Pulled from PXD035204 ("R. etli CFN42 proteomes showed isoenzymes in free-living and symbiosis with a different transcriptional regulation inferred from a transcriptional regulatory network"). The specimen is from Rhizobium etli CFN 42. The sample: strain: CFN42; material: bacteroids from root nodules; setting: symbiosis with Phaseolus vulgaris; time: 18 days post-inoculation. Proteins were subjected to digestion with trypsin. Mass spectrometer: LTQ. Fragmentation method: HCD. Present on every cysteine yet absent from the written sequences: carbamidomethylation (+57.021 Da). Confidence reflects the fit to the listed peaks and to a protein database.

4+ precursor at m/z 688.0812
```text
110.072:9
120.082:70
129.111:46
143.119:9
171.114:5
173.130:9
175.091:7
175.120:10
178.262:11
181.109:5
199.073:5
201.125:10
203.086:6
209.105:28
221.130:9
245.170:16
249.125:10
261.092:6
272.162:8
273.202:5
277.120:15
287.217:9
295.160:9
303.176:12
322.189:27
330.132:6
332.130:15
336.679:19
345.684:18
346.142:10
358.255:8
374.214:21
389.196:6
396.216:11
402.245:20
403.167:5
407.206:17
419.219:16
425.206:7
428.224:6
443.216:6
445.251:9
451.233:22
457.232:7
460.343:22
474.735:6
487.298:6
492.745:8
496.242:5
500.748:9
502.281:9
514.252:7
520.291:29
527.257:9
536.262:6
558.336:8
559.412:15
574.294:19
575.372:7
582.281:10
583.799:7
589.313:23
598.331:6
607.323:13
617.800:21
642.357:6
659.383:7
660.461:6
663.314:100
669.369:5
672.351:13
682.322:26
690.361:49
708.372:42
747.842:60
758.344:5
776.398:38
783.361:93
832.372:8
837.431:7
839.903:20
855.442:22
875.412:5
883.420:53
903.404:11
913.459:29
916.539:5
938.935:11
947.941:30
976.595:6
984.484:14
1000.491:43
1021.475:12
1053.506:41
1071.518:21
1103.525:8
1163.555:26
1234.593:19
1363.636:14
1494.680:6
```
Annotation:
y1 175.120
y2 322.189
y3 451.233
y5 663.314
y6 776.398
y7 913.459
y7^2 457.232
y8 1000.491
y8^2 500.748
y9 1163.555
y9^2 582.281
y10 1234.593
y10^2 617.800
y11 1363.636
y11^2 682.322
y12 1494.680
y12^2 747.842
y13^2 783.361
y14^2 839.903
y15^2 883.420
y16^2 947.941
y17^2 1021.475
b2 209.105
b4 407.206
b5 520.291
b6 607.323
b7 708.372
b8 855.442
b8^2 428.224
b9 984.484
b9^2 492.745
b10 1071.518
b10^2 536.262
b16^2 875.412
y16-H2O^2 938.935
b4-H2O 389.196
b5-H2O 502.281
b6-H2O 589.313
b6-H2O^2 295.160
b7-H2O 690.361
b7-H2O^2 345.684
b8-H2O 837.431
b8-H2O^2 419.219
b10-H2O 1053.506
b10-H2O^2 527.257
b11-H2O^2 583.799
a2 181.109
int. IS-CO 173.130
int. AM-CO 175.091
int. IS 201.125
int. AM 203.086
int. TF-CO 221.130
int. TF 249.125
int. ME 261.092
int. SLA 272.162
int. FE 277.120
int. AME 332.130
int. AMEA 403.167
immonium H 110.072
immonium F 120.082
Possible identities:
#1 HAPTISTFESLAMEAYSHLPDEFR (confidence 0.99)
Modifications: none
Molecular formula: C123H181N31O39S
Mass error: +3.8 ppm
Species: Rhizobium etli
Measured neutral mass: 2748.296 Da
Order not fixed by the main ion series: H1-A2, P3-T4, P20-D21